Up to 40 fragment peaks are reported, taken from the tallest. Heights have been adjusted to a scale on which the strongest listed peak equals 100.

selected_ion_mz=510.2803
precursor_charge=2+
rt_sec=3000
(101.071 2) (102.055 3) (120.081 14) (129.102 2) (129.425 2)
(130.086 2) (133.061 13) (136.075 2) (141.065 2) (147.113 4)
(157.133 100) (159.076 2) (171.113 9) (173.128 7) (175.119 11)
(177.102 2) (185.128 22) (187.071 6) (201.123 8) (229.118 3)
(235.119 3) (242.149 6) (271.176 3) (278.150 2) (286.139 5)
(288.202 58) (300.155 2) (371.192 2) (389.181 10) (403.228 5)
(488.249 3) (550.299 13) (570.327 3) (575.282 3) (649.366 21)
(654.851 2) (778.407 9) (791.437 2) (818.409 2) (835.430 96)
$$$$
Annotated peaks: 175.119 y1, 288.202 y2, 403.228 y3, 550.299 y4, 649.366 y5, 778.407 y6, 835.430 y7, 185.128 b2, 242.149 b3, 371.192 b4, 271.176 y2-NH3, 818.409 y7-NH3, 157.133 a2, 159.076 int(GE-CO), 171.113 int(IG), 187.071 int(GE), 201.123 int(EV-CO), 229.118 int(EV), 286.139 int(GEV), 300.155 int(IGE), 102.055 imm. E, 120.081 imm. F
ID: AIGEVFDLR - 0.99
Modifications: none; Monoisotopic mass: 1018.5447 Da; Intensity explained: 86%; Bonds covered: 7 of 8; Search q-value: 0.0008; Source protein: S-adenosylmethionine synthase (metK, P9WGV1); Protein positions: 349-357; Species: Mycobacterium tuberculosis; Order not fixed by the main ion series: A1-I2

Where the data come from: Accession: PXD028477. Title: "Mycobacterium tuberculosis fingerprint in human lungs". Organisms in this study: Homo sapiens and Mycobacterium tuberculosis H37Rv. Experimental condition: material: exhaled breath condensate; extract: total protein, trypsin digest. Proteins were cut into peptides with trypsin. Instrument of acquisition: Q Exactive HF-X.